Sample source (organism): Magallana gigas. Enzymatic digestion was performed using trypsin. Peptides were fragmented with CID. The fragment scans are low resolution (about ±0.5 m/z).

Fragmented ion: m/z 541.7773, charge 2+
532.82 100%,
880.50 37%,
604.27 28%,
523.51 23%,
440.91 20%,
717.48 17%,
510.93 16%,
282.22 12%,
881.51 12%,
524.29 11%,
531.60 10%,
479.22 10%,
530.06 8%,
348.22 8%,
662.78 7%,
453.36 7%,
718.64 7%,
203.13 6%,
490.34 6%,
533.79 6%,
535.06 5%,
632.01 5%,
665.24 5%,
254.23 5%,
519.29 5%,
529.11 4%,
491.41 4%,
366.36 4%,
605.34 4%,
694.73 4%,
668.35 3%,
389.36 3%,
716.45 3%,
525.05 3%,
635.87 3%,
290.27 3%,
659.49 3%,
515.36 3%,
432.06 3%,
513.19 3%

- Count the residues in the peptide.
  It has 9 residues.

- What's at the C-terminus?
  Residue: arginine (R).

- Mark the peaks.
  y2 +DR: 290.27
y3 +V: 389.36
y4 +T: 490.34
y5 +N: 604.27
y6 +L: 717.48
y7 +Y: 880.50
y7 2+: 440.91
b2 +TT: 203.13
b4 +YL: 479.22
b3-H2O: 348.22
precursor-H2O 2+: 532.82
y5 isotope: 605.34
y6 isotope: 718.64
y7 isotope: 881.51

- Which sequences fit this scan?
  {"TTYLNTVDR": "confident"}

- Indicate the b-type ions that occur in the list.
  b2 and b4.

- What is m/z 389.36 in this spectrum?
  m/z 389.36 is assigned as y3, that is, the last 3 residues (VDR), charge 1+.